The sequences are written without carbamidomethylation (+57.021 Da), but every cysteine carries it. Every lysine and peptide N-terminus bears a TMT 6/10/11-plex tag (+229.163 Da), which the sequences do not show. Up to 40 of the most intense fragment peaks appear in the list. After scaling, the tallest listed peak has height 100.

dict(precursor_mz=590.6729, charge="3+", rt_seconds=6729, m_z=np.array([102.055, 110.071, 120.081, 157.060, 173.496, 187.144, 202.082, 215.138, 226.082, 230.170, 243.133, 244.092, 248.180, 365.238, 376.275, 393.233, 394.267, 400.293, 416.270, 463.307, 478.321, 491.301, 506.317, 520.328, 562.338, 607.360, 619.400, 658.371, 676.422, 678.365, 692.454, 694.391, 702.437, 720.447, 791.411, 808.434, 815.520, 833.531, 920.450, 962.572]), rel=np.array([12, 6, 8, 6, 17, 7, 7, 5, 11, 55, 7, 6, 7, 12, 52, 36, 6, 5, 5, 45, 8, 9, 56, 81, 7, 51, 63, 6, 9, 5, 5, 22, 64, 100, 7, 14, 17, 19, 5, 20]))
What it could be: {"YILTIENSSGSK": "firm, 99%"}
Share of listed intensity explained: 89% | Cleavages seen: 11 of 11 | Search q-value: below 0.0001 | Precursor neutral mass: 1768.997 Da | Stretches of unproven order: none
Annotation: 376.275 y1, 463.307 y2, 520.328 y3, 607.360 y4, 694.391 y5, 808.434 y6, 393.233 b1, 506.317 b2, 619.400 b3, 720.447 b4, 833.531 b5, 962.572 b6, 791.411 y6-NH3, 920.450 y7-NH3, 702.437 b4-H2O, 815.520 b5-H2O, 365.238 a1, 478.321 a2, 692.454 a4, 187.144 internal LT-CO, 202.082 internal NS, 215.138 internal LT, 226.082 internal EN-H2O, 243.133 internal IE, 244.092 internal EN, 102.055 imm E, 230.170 cleaved tag

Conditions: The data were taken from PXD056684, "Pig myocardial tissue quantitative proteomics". Origin (species): Sus scrofa domesticus. Recorded for this sample: strain: Large White; material: myocardial tissue. Digest: trypsin. MS instrument: Orbitrap Fusion | fragmentation: HCD.